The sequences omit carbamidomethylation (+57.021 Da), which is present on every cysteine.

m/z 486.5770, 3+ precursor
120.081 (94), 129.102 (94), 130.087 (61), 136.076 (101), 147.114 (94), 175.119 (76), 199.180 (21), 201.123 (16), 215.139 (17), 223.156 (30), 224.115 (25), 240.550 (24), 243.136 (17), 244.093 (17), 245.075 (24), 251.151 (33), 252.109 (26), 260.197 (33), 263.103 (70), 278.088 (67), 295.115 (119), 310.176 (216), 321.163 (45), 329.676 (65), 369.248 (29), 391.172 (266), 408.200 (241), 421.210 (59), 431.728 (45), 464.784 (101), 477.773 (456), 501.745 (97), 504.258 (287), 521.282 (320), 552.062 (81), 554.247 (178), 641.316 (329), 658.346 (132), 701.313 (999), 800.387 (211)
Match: (carb)-NHLLHVFDEYK (90%)
Mods: carbamylation on the N-terminus | Precursor mass error: -0.5 ppm | Share of listed intensity explained: 81% | Backbone bonds with an ion: 8 of 10 | Protein match: Annexin A4 (ANXA4, P09525) | Protein's organism: Homo sapiens | Measured neutral mass: 1456.709 Da | Stretches of unproven order: N1-H2, D8-E9
Peaks accounted for: 701.313 = y5+, 641.316 = b5-NH3+, 521.282 = b4+, 504.258 = b4-NH3+, 391.172 = b3-NH3+, 408.200 = b3+, 310.176 = y2+, 800.387 = y6+, 554.247 = y4+, 658.346 = b5+, 295.115 = b2+, 136.076 = immonium Y, 501.745 = b8-NH3++, 147.114 = y1+, 129.102 = y1-H2O+, 120.081 = immonium F, 263.103 = internal FD, 278.088 = b2-NH3+, 329.676 = b5++, 130.087 = y1-NH3+, 421.210 = y3-H2O+, 321.163 = b5-NH3++, 251.151 = internal HL, 223.156 = internal HL-CO, 245.075 = internal DE

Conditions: Taxonomy: Homo sapiens. The sample: clinical group: ovarian cancer metastasis; extract: ECM enrichment, urea solubilization, trypsin digest. The protease used was trypsin. The instrument in this experiment was Q Exactive.